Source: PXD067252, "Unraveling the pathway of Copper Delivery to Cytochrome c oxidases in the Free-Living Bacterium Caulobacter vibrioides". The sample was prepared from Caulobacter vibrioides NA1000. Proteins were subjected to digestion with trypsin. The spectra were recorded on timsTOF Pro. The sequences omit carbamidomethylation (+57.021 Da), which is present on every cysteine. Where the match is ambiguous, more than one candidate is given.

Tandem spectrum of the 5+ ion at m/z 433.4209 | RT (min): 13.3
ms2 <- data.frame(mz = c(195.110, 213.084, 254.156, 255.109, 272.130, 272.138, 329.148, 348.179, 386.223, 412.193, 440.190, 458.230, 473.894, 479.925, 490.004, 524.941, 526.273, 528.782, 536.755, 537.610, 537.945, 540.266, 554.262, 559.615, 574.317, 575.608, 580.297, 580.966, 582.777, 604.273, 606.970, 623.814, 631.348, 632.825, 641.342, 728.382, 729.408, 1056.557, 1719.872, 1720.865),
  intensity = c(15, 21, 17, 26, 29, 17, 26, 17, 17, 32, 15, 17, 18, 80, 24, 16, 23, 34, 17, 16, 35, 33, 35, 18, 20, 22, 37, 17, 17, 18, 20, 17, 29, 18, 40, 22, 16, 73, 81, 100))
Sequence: GDRPQGDRPQGDRPQQTVR - 90%
Calculated monoisotopic mass: 2162.0689 Da
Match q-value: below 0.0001
Protein's organism: Caulobacter vibrioides
Precursor neutral mass: 2162.068 Da
Order not fixed by the main ion series: G1-Q5, G6-D7, P9-Q10, D12-P14, Q15-R19
Peak assignments: {"479.925": "y12^3", "526.273": "a5", "528.782": "y9^2", "554.262": "b5", "582.777": "b11^2", "631.348": "y5", "632.825": "y11-NH3^2", "641.342": "y11^2", "1056.557": "y9", "1719.872": "y15-H2O", "1720.865": "y15-NH3"}